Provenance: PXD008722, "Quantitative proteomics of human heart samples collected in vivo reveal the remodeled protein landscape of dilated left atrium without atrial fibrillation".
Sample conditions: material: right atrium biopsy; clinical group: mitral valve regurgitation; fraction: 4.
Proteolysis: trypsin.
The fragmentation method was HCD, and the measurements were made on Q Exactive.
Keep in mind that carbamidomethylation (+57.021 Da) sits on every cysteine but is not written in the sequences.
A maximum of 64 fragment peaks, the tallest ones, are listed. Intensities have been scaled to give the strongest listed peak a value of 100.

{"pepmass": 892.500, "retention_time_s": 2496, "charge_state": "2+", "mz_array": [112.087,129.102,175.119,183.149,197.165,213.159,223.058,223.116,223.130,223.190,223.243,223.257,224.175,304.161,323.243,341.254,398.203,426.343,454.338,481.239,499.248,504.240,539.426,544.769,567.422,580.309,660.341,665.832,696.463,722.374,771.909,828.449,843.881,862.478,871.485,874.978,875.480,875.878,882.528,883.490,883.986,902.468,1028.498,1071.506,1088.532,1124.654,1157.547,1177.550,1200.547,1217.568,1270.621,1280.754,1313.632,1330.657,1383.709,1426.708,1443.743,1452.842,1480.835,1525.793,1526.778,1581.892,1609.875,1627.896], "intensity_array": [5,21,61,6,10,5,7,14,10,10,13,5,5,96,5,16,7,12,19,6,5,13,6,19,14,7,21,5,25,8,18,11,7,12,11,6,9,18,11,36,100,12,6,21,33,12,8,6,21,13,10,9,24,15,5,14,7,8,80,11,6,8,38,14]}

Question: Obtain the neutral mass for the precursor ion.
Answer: First m/z − 1.00728, then × 2: 1782.985 Da.

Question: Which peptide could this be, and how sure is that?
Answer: KLVILEGELERAEER (prob. 99%)

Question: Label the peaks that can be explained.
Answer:
175.119,y1
304.161,y2
504.240,y4
660.341,y5
902.468,y7
1088.532,y9
544.769,y9++
1217.568,y10
1330.657,y11
665.832,y11++
1443.743,y12
722.374,y12++
771.909,y13++
828.449,y14++
341.254,b3
454.338,b4
567.422,b5
696.463,b6
882.528,b8
1124.654,b10
1280.754,b11
1480.835,b13
1609.875,b14
1071.506,y9-NH3
1200.547,y10-NH3
1313.632,y11-NH3
1426.708,y12-NH3
1525.793,y13-NH3
224.175,b2-H2O
323.243,b3-H2O
426.343,a4
539.426,a5
1452.842,a13
1581.892,a14
883.490,p-H2O++
883.986,p-NH3++
213.159,int. LV
112.087,imm R-NH3

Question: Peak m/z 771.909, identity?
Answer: m/z: 771.909 | Ion: y13++ | Description: the last 13 residues (VILEGELERAEER), charge 2+

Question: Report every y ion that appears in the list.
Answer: y1, y2, y4, y5, y7, y9, y10, y11, y12, y13 and y14.

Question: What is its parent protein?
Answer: Tropomyosin alpha-4 chain (TPM4, P67936), residues 132 to 146.